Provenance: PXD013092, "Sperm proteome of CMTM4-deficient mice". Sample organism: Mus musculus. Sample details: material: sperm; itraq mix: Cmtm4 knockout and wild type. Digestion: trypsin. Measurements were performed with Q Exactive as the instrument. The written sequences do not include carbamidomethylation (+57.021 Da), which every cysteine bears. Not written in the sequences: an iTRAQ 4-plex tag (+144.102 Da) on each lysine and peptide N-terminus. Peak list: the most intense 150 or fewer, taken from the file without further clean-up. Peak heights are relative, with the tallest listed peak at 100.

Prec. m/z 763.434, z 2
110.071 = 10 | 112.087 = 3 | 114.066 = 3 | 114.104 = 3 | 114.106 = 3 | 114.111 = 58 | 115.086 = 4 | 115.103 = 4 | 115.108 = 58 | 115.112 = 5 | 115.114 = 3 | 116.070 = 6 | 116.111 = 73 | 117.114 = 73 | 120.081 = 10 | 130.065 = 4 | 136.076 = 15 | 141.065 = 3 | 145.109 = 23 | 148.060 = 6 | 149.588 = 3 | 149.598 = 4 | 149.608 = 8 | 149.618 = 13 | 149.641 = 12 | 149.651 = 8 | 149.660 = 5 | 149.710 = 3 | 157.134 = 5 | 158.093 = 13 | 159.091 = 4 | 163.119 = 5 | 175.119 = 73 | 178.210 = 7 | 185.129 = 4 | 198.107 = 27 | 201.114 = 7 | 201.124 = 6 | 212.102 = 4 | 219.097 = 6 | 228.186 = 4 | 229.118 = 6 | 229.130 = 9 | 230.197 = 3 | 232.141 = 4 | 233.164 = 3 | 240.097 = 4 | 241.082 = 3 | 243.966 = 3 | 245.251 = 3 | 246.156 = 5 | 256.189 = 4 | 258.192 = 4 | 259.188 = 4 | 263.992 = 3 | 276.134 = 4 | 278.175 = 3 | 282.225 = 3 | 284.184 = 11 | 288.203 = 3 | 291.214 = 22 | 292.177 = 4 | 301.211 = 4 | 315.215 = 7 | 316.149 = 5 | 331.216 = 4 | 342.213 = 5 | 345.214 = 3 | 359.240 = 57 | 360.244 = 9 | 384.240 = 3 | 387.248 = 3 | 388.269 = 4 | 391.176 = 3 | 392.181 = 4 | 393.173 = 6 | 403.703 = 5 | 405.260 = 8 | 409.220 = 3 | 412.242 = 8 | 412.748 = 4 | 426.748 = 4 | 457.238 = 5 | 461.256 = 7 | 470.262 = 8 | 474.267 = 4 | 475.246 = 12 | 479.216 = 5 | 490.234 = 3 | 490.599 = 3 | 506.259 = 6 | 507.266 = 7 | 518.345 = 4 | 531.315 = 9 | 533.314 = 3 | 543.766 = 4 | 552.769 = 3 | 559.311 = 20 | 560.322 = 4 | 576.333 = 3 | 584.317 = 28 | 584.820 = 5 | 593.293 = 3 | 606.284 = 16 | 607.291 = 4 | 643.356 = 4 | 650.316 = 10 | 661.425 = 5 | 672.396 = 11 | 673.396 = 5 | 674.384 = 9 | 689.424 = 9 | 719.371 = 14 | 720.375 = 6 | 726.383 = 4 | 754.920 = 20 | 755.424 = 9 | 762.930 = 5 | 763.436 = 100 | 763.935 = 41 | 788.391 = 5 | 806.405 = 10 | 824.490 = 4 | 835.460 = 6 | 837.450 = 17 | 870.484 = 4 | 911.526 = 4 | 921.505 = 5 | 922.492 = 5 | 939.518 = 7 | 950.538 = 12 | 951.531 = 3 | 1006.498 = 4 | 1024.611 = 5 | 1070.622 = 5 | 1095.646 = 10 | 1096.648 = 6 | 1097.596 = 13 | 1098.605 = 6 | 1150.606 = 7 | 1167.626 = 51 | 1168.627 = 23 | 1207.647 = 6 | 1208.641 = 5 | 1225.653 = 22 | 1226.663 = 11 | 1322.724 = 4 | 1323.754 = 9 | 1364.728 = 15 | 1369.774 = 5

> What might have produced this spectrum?
- RQFIYSLDLAR (prob. 99%)

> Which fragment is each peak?
112.087 [R-NH3 immonium] | 114.104 [reporter] | 114.106 [reporter] | 114.111 [reporter] | 115.103 [reporter] | 115.108 [reporter] | 115.112 [reporter] | 115.114 [reporter] | 116.111 [reporter] | 117.114 [reporter] | 120.081 [F immonium] | 136.076 [Y immonium] | 145.109 [whole tag] | 157.134 [internal LA-CO] | 158.093 [y1-NH3] | 175.119 [y1] | 185.129 [internal LA] | 201.124 [internal SL] | 229.118 [internal LD] | 229.130 [y2-NH3] | 246.156 [y2] | 276.134 [internal QF] | 301.211 [b1] | 316.149 [internal SLD] | 342.213 [y3-NH3] | 359.240 [y3] | 360.244 [y3 isotope] | 412.242 [b2-NH3] | 426.748 [b5++] | 457.238 [y4-NH3] | 461.256 [b6-H2O++] | 470.262 [b6++] | 474.267 [y4] | 479.216 [internal YSLD] | 559.311 [b3-NH3] | 576.333 [b3] | 584.317 [b8++] | 584.820 [b8++ isotope] | 661.425 [a4] | 672.396 [b4-NH3] | 673.396 [b4-NH3 isotope] | 674.384 [y6] | 689.424 [b4] | 754.920 [p-NH3++] | 755.424 [p-NH3++ isotope] | 763.436 [p++] | 763.935 [p++ isotope] | 835.460 [b5-NH3] | 837.450 [y7] | 911.526 [a6] | 921.505 [b6-H2O] | 922.492 [b6-NH3] | 939.518 [b6] | 950.538 [y8] | 1097.596 [y9] | 1098.605 [y9 isotope] | 1150.606 [b8-NH3] | 1167.626 [b8] | 1168.627 [b8 isotope] | 1207.647 [y10-H2O] | 1208.641 [y10-H2O isotope] | 1225.653 [y10] | 1226.663 [y10 isotope]

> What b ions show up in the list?
b1, b3, b4, b5, b6 and b8.

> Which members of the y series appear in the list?
y1, y2, y3, y4, y6, y7, y8, y9 and y10.

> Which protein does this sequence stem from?
GDP-L-fucose synthase (Gfus, P23591), residues 215 to 225.